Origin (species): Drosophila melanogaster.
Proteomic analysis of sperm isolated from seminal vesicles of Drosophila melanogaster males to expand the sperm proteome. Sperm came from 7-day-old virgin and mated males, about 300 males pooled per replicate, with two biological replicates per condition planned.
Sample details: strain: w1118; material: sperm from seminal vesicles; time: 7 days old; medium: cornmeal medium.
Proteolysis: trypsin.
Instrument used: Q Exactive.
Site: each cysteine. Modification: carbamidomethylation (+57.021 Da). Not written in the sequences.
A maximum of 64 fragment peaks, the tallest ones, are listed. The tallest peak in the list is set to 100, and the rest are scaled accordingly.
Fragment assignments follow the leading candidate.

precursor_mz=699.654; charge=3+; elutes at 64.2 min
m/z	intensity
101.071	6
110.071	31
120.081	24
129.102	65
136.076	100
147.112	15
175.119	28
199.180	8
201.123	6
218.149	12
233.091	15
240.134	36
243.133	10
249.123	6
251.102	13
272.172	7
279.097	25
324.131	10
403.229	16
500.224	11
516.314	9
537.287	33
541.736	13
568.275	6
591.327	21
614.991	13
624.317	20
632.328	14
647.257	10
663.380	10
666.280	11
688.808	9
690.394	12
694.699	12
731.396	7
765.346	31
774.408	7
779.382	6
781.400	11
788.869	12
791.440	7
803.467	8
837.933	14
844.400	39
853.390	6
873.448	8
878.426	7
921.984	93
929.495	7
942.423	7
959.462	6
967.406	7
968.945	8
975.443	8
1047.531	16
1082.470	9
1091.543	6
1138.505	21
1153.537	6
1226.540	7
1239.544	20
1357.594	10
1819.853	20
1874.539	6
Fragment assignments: 101.07 = Imm-Q; 110.07 = Imm-H; 136.08 = Imm-Y; 175.12 = y1; 251.10 = a2; 279.10 = b2; 537.29 = y4; 624.32 = y5; 688.81 = y11 2+; 788.87 = y13 2+; 844.40 = y7; 853.39 = y14 2+; 975.44 = y8; 1138.51 = y9; 1239.54 = y10
Match: YDLESIHTYMGYSPQHR
Posterior probability: 99%
Not ruled out: none close
Modifications: none
Elemental formula: C93H133N25O29S
Theoretical neutral mass: 2095.9422 Da
Share of listed intensity explained: 35%
Measured neutral mass: 2095.940 Da
Order not shown by the fragments: Y1-D2, S5-I6, G11-Y12, P14-H16